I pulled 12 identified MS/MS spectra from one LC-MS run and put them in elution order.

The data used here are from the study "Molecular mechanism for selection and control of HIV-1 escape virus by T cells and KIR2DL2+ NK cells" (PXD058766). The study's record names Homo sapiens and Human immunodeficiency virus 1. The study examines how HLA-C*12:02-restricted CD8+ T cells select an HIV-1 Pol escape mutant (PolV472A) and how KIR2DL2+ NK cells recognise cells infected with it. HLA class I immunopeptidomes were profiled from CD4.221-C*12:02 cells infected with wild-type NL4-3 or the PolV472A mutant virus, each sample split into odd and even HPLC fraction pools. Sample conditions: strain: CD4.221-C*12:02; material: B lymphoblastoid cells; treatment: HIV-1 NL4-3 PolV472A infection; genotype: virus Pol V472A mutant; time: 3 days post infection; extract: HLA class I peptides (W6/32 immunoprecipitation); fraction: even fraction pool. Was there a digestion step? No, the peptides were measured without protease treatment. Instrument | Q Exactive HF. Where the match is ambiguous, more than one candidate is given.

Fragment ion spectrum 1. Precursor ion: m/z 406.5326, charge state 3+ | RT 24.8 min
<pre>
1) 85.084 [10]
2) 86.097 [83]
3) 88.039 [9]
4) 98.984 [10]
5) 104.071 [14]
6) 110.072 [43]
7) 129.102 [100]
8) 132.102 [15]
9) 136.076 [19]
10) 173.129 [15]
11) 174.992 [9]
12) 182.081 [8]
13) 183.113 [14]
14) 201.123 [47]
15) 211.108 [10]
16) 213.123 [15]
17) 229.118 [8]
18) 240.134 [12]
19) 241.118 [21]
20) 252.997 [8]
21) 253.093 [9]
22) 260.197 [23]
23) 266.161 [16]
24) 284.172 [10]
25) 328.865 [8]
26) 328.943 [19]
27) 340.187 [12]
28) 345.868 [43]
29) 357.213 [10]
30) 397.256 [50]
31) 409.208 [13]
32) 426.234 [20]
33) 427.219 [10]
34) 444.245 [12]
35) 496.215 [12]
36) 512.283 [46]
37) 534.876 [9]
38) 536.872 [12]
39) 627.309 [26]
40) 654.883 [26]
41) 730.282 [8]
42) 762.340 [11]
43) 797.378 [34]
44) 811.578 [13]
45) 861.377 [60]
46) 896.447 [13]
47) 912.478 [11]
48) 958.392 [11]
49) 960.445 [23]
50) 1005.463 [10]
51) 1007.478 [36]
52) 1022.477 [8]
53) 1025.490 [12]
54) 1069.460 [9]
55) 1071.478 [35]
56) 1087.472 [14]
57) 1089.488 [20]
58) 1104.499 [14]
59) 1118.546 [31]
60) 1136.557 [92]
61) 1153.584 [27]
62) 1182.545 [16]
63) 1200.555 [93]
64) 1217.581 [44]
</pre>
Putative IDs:
1) KEVSM[Oxidation]DDHKL (secure)
Peak annotations:
86.097  imm L/I
88.039  imm D
110.072  imm H
132.102  y1
240.134  b2-H2O
241.118  b2-NH3
260.197  y2
340.187  b3-NH3
357.213  b3
397.256  y3
426.234  b4-H2O
427.219  b4-NH3
444.245  b4
496.215  int DDHK
512.283  y4
627.309  y5
797.378  y7-CH4SO
861.377  y7
896.447  y8-CH4SO
958.392  b8
960.445  y8
1025.490  y9-CH4SO
1069.460  b9-NH3
1071.478  y9-H2O
1089.488  y9
1217.581  p

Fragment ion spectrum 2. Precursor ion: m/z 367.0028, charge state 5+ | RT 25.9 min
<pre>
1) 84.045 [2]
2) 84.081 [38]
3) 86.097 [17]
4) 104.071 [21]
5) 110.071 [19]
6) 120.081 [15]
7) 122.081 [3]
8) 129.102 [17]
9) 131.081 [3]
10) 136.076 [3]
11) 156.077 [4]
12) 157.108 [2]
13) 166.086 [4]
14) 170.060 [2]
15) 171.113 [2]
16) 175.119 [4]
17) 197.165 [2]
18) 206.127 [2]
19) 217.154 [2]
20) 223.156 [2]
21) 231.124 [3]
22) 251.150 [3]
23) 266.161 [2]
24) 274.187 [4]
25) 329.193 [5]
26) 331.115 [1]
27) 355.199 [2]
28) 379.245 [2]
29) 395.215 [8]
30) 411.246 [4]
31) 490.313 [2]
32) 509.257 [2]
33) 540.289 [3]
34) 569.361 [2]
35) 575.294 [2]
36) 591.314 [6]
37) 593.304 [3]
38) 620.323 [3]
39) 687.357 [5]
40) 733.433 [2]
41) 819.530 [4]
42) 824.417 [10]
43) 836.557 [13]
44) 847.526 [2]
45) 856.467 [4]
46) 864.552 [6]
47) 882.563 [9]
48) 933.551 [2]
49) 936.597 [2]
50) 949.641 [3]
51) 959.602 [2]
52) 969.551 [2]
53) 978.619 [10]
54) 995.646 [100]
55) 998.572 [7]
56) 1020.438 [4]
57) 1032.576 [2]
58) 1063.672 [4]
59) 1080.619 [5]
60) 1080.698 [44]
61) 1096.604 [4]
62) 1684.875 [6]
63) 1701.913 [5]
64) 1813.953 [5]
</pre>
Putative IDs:
1) KDRQHTLKHFEHVR (probable)
Peak annotations:
84.045  imm E-H2O
84.081  imm K-NH3
86.097  imm L/I
110.071  imm H
120.081  imm F
157.108  y1-H2O
175.119  y1
206.127  y3++
274.187  y2
411.246  y3
540.289  y4
687.357  y5
824.417  y6
1684.875  y13-H2O
Likely co-fragmented peptide: KIHKPEKAF (3+, m/z 366.55): y1 166.086, b3 379.245, y5 591.314, b6 733.433, y7 856.467, y8 969.551

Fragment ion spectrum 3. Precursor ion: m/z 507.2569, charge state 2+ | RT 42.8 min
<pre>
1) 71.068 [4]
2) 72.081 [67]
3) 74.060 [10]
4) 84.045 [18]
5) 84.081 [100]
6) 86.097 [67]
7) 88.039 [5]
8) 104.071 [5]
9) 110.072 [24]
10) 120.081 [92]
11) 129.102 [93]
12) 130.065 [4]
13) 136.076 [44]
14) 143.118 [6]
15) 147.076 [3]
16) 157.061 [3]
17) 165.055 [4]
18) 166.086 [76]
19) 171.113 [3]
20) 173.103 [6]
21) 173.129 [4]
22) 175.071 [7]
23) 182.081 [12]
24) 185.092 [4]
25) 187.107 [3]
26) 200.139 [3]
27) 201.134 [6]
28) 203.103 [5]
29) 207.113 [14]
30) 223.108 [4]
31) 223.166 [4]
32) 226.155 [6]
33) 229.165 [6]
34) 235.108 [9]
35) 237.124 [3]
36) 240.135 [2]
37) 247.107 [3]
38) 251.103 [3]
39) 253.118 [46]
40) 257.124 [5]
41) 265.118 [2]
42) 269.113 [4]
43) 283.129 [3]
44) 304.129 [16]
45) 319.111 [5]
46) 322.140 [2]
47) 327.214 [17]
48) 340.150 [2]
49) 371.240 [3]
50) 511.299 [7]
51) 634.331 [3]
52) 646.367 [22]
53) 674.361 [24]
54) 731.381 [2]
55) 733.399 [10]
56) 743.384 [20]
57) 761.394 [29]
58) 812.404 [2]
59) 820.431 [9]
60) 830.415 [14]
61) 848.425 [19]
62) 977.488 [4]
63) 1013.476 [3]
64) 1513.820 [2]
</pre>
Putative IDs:
1) VARPSYSSF (secure)
Peak annotations:
72.081  imm V
120.081  imm F
136.076  imm Y
143.118  a2
147.076  int SS-CO
157.061  int SS-H2O
166.086  y1
171.113  b2
175.071  int SS
185.092  int PS
223.108  int SY-CO
235.108  y2-H2O
251.103  int SY
253.118  y2
322.140  y3-H2O
327.214  b3
340.150  y3
511.299  b5
646.367  a6
674.361  b6
733.399  a7
743.384  b7-H2O
761.394  b7
820.431  a8
830.415  b8-H2O
848.425  b8

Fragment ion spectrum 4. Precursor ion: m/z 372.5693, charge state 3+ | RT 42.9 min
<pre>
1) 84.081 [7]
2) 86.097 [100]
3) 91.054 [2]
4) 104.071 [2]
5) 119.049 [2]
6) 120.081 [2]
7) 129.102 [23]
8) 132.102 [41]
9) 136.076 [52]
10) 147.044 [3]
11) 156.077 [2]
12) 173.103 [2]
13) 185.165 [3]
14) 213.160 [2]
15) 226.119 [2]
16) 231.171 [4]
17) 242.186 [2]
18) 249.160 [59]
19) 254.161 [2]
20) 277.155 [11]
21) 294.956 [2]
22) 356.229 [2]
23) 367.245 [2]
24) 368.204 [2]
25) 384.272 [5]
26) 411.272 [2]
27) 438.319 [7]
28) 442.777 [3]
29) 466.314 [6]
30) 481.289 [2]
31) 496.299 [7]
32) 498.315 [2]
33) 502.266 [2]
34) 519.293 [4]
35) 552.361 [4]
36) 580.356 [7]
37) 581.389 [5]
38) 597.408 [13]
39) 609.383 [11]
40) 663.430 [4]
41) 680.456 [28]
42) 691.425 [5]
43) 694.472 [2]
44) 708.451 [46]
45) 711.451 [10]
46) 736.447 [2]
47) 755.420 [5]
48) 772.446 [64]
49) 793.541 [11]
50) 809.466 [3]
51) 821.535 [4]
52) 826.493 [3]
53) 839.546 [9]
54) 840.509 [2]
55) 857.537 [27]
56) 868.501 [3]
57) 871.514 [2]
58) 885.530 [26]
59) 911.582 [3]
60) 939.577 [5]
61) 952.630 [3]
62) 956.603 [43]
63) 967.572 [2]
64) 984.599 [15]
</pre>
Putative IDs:
1) YIKNPRIVL (secure)
Peak annotations:
84.081  imm K-NH3
86.097  imm L/I
132.102  y1
136.076  imm Y
213.160  y2-H2O
231.171  y2
242.186  int IK
249.160  a2
254.161  int PR
277.155  b2
356.229  y6++
367.245  int PRI
368.204  int NPR
466.314  int PRIV
481.289  int NPRI
496.299  int KNPR
502.266  b4-NH3
519.293  b4
597.408  y5
711.451  y6
755.420  b6-NH3
772.446  b6
839.546  y7
857.537  a7
868.501  b7-NH3
885.530  b7
952.630  y8
956.603  a8
967.572  b8-NH3
984.599  b8

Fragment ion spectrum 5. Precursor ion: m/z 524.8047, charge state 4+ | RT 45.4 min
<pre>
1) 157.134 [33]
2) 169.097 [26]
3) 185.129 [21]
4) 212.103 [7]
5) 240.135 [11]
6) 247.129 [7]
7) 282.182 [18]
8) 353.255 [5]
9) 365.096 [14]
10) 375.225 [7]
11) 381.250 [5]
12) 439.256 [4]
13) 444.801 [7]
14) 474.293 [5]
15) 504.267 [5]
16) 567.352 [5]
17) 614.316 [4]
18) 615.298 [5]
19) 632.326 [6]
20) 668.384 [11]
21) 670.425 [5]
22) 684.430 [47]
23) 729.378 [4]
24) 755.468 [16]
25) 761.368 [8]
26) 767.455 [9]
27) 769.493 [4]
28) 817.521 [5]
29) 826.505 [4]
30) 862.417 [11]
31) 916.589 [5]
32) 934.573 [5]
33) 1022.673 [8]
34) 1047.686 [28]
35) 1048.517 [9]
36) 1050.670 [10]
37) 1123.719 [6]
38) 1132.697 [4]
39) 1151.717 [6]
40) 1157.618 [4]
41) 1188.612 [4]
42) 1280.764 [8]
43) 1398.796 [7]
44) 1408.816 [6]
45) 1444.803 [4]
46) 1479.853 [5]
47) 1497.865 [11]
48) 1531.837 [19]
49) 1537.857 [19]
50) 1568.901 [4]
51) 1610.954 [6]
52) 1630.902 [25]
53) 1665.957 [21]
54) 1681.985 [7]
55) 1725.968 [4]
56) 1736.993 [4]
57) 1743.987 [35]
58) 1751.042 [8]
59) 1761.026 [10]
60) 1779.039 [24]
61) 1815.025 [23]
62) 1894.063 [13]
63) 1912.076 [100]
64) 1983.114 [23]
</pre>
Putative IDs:
1) IAPALVSKKLNVTEQEKID (secure)
Peak annotations:
157.134  a2
169.097  int AP
185.129  b2
240.135  int APA
247.129  y2
282.182  b3
375.225  y3
381.250  int PALV
504.267  y4
614.316  y5-H2O
615.298  y5-NH3
632.326  y5
761.368  y6
862.417  y7
1188.612  y10
1444.803  y12
1531.837  y13
1630.902  y14
1725.968  y15-H2O
1743.987  y15
1815.025  y16
1894.063  y17-H2O
1912.076  y17
1983.114  y18

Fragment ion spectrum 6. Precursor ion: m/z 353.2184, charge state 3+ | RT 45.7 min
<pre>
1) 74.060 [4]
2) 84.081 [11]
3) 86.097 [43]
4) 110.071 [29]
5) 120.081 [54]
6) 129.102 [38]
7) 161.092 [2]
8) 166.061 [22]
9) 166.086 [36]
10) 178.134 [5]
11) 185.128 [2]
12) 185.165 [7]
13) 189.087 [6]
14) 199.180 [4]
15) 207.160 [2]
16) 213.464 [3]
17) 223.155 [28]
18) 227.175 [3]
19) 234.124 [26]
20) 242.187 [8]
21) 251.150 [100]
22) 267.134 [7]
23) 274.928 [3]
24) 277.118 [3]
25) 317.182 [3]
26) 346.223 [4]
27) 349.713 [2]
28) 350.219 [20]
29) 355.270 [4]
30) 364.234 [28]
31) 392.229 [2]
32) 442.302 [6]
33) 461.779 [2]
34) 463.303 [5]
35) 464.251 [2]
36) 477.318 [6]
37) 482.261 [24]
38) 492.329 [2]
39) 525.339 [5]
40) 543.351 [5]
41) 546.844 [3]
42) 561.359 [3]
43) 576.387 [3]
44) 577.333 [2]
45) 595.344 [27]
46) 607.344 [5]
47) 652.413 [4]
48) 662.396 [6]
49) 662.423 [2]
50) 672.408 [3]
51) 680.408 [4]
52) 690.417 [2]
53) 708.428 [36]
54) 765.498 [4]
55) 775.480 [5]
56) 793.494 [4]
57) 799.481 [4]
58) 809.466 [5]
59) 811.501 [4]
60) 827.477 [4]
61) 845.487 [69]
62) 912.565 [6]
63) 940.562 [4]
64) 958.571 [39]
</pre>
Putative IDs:
1) VLHIIKSTF (secure)
Peak annotations:
74.060  imm T
84.081  imm K-NH3
86.097  imm L/I
110.071  imm H
120.081  imm F
161.092  int ST-CO
166.086  y1
185.165  a2
189.087  int ST
199.180  int II-CO
223.155  int LH-CO
227.175  int II
242.187  int IK
251.150  int LH
267.134  y2
317.182  int KST
350.219  b3
355.270  int IIK
364.234  int LHI
442.302  int IIKS
463.303  b4
464.251  y4-H2O
477.318  int LHII
482.261  y4
492.329  int HIIK
576.387  b5
577.333  y5-H2O
595.344  y5
690.417  y6-H2O
708.428  y6
827.477  y7-H2O
845.487  y7
940.562  y8-H2O
958.571  y8

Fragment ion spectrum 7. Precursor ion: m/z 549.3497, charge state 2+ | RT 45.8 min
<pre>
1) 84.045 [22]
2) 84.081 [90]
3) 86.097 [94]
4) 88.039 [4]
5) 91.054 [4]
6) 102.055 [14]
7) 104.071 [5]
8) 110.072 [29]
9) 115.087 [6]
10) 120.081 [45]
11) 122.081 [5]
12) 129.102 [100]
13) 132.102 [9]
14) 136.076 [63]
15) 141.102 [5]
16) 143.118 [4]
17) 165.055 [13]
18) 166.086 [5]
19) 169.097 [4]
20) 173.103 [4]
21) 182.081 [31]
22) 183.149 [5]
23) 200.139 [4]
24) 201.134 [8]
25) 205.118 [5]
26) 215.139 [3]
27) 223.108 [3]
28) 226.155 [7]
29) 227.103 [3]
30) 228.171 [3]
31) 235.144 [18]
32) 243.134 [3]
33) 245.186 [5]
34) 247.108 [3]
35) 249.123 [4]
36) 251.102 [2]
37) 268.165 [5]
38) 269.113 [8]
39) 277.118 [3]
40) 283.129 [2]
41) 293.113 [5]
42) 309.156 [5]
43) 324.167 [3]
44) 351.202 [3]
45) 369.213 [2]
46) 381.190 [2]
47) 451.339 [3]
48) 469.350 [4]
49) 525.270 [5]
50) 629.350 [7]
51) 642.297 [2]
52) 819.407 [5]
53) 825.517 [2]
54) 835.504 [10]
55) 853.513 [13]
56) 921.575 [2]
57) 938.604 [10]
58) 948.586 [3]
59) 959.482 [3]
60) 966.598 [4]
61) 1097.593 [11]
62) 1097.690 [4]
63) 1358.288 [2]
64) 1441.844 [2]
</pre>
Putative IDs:
1) KVKIPEGTIL (probable)
Peak annotations:
84.045  imm E-H2O
84.081  imm K-NH3
86.097  imm L/I
102.055  imm E
132.102  y1
228.171  b2
245.186  y2
451.339  b4-H2O
469.350  b4
629.350  y6
825.517  a8
835.504  b8-H2O
853.513  b8
938.604  a9
948.586  b9-H2O
966.598  b9
1097.690  p

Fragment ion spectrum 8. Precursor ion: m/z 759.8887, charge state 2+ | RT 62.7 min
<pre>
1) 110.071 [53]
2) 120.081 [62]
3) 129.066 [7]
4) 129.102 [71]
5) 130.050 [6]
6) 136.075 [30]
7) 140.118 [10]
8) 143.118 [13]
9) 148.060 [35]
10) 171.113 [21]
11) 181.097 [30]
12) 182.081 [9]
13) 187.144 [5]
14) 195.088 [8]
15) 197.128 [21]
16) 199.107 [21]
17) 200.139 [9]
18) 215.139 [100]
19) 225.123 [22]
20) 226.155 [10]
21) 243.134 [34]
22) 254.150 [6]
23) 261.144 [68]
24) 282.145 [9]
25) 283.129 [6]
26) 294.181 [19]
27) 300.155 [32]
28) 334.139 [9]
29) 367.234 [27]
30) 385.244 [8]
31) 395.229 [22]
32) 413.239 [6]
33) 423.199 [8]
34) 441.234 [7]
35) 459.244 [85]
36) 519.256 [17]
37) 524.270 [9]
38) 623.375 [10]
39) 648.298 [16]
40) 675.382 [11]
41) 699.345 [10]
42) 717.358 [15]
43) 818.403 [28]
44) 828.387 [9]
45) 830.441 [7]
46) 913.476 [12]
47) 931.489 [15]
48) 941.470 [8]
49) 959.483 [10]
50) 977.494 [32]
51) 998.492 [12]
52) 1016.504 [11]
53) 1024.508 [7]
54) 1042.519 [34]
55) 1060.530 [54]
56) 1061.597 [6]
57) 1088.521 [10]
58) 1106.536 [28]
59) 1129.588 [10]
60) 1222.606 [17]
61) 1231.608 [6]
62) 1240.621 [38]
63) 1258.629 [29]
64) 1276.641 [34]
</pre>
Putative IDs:
1) EIGLEGKGFEPTLE (secure)
Peak annotations:
120.081  imm F
130.050  y1-H2O
143.118  int IG-CO
148.060  y1
171.113  int IG
181.097  int PT-H2O
199.107  int PT
215.139  a2
225.123  b2-H2O
243.134  b2
261.144  y2
282.145  b3-H2O
300.155  b3
334.139  int GFE
385.244  a4
395.229  b4-H2O
413.239  b4
441.234  y4-H2O
459.244  y4
524.270  b5-H2O
913.476  b9-H2O
931.489  b9
959.483  y9-H2O
977.494  y9
1042.519  b10-H2O
1060.530  b10
1088.521  y10-H2O
1106.536  y10
1240.621  b12-H2O
1258.629  b12
1276.641  y12

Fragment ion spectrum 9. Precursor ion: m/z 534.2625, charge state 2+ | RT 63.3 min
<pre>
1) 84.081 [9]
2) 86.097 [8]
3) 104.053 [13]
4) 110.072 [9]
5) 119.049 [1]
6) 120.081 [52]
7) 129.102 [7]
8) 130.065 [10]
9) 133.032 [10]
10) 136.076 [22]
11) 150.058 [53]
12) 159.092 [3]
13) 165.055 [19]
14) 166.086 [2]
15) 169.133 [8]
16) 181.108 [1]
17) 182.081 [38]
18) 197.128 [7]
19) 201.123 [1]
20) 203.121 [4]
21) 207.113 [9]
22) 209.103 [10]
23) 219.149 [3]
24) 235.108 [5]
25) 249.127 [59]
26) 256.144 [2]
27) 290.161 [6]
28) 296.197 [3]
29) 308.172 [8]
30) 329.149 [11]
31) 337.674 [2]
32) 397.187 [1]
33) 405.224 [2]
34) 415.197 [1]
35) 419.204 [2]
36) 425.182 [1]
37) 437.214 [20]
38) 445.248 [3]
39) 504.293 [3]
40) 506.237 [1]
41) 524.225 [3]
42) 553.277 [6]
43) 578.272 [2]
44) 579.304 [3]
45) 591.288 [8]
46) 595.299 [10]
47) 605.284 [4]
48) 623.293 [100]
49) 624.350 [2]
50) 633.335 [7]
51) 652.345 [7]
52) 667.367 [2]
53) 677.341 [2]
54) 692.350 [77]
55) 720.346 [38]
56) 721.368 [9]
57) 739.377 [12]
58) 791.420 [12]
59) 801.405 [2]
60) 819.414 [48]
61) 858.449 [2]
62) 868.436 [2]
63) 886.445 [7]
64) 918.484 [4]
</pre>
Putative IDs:
1) KGYGFVSFY (secure)
Peak annotations:
84.081  imm K-NH3
120.081  imm F
136.076  imm Y
182.081  y1
329.149  y2
425.182  int GYGF
553.277  b5
624.350  a6
652.345  b6
721.368  b7-H2O
739.377  b7
858.449  a8
868.436  b8-H2O
886.445  b8
Likely co-fragmented peptide: HAVEWPVVM (2+, m/z 534.27): y1 150.058, b2 209.103, y2 249.127, b3 308.172, b4 437.214, y4 445.248, b5 623.293, b6 720.346, b7 819.414, b8 918.484

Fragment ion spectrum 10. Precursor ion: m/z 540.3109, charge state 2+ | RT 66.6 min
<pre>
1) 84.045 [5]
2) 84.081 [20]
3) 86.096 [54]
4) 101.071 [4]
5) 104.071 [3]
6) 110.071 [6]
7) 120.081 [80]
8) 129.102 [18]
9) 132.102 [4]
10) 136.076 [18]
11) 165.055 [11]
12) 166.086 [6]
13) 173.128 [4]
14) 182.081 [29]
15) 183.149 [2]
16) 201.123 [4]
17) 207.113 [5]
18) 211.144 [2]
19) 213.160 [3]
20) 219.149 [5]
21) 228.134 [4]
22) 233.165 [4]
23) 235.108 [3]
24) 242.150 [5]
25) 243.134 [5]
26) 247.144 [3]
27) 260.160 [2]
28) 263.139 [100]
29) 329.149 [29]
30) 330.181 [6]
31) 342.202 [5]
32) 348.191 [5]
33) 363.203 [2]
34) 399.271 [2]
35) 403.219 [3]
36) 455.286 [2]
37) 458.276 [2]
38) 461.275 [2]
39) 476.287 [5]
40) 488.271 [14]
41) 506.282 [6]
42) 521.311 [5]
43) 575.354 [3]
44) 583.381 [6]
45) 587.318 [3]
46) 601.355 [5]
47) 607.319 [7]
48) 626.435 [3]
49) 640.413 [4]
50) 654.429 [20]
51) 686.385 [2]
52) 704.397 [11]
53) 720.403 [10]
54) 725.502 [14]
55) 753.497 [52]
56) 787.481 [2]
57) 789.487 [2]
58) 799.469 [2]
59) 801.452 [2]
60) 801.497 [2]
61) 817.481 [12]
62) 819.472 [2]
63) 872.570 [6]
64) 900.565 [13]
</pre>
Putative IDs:
1) YAKIVEIPF (secure)
Peak annotations:
84.045  imm E-H2O
84.081  imm K-NH3
86.096  imm L/I
120.081  imm F
136.076  imm Y
166.086  y1
183.149  int IP-CO
207.113  a2
211.144  int IP
213.160  int IV
235.108  b2
243.134  int EI
263.139  y2
342.202  int IVE
363.203  b3
455.286  int IVEI
458.276  b4-H2O
476.287  b4
575.354  b5
686.385  b6-H2O
704.397  b6
789.487  a7
799.469  b7-H2O
817.481  b7

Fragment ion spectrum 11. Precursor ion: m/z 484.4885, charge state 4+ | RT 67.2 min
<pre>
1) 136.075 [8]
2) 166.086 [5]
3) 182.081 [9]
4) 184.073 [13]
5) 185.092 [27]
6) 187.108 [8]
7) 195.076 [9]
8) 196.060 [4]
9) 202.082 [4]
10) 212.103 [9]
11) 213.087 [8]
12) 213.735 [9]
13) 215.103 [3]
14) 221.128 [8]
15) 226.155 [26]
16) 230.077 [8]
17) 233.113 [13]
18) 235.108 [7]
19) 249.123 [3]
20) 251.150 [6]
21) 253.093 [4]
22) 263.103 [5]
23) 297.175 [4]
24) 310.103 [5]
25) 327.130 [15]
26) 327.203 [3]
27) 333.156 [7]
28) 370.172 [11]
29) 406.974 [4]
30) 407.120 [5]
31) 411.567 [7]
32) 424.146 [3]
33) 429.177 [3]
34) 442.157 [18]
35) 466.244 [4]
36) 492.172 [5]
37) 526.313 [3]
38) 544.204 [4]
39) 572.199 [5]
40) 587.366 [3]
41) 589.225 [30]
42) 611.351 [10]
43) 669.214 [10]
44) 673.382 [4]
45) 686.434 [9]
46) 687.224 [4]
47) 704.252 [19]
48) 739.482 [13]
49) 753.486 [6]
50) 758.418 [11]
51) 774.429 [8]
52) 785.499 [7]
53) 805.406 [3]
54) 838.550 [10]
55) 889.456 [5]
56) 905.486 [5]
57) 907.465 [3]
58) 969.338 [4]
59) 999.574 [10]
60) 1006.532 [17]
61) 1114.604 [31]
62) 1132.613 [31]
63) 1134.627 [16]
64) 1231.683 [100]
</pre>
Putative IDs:
1) DPNDFDPKTFFKLHDV (secure)
Peak annotations:
185.092  a2
195.076  b2-H2O
202.082  int ND-CO
212.103  int PN
213.087  b2
215.103  y2-H2O
221.128  int TF-CO
226.155  int PK
230.077  int ND
233.113  y2
235.108  int DF-CO
249.123  int TF
251.150  int LH
253.093  int HD
263.103  int DF
297.175  y5-H2O++
310.103  b3-NH3
327.130  b3
327.203  int PKT
370.172  y3
424.146  b4-H2O
442.157  b4
492.172  int NDFD
526.313  int FKLH
572.199  b5-NH3
589.225  b5
611.351  y5
687.224  b6-NH3
704.252  b6
758.418  y6
905.486  y7
1006.532  y8
1134.627  y9
1231.683  y10

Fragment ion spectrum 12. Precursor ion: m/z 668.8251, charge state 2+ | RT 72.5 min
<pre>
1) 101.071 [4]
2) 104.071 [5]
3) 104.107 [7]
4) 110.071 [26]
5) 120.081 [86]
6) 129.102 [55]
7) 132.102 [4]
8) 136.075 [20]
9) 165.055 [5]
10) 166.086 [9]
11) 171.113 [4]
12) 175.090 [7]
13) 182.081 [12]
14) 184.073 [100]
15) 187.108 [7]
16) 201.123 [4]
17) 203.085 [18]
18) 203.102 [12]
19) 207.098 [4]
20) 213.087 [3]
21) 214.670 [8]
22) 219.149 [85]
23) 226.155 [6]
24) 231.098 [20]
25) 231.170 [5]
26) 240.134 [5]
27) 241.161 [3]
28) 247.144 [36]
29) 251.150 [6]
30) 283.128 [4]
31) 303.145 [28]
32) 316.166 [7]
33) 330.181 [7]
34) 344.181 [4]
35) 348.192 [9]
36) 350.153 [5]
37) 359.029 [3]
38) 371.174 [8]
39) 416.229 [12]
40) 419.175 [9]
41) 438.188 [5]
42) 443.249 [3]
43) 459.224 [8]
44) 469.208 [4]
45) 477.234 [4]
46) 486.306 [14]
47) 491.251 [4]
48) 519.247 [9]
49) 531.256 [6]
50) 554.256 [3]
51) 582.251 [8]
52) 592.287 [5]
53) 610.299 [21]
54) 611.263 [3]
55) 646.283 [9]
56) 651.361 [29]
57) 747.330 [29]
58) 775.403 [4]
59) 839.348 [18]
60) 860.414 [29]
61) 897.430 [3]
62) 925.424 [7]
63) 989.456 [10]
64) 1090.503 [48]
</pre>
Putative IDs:
1) FVTEITDDLHF (secure)
Peak annotations:
110.071  imm H
120.081  imm F
166.086  y1
201.123  int VT
203.102  int TE-CO
213.087  int TE-H2O
219.149  a2
231.098  int TE
247.144  b2
251.150  int LH
303.145  y2
330.181  b3-H2O
344.181  int TEI
348.192  b3
416.229  y3
443.249  int VTEI
459.224  b4-H2O
477.234  b4
531.256  y4
646.283  y5
747.330  y6
860.414  y7
989.456  y8
1090.503  y9